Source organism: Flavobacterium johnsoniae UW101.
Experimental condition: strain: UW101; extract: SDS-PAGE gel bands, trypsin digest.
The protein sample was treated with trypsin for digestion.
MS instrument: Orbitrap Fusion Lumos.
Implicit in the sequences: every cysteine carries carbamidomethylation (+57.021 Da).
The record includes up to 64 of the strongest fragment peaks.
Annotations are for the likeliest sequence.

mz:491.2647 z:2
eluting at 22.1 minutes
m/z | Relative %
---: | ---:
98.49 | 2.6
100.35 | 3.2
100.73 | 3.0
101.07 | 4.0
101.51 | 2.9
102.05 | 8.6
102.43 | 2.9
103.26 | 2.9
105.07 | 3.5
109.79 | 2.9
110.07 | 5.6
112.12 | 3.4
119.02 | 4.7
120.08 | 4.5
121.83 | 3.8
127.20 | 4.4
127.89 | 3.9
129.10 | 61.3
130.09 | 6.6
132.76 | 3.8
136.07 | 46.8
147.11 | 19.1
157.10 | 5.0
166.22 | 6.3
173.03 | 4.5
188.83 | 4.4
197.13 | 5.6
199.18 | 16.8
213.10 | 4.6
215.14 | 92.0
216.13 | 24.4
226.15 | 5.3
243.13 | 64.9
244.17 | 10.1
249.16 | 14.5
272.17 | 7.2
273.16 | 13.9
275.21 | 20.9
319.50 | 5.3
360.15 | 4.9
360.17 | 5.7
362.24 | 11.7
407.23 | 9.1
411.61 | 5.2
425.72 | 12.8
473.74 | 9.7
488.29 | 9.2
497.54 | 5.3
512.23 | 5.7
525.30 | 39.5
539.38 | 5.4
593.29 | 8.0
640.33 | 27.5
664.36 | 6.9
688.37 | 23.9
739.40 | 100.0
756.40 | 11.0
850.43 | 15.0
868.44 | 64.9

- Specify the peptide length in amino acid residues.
  Number of residues: 8.

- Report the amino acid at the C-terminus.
  It is lysine (K).

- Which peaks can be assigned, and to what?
  102.05: E immonium, 129.10: y1-H2O, 130.09: y1-NH3, 136.07: Y immonium, 147.11: y1, 215.14: a2, 216.13: int. SK, 243.13: b2, 275.21: y2, 362.24: y3, 425.72: y7-H2O++, 525.30: y4, 640.33: y5, 739.40: y6, 850.43: y7-H2O, 868.44: y7

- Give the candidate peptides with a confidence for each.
  IEVDYSKK (high, 99%)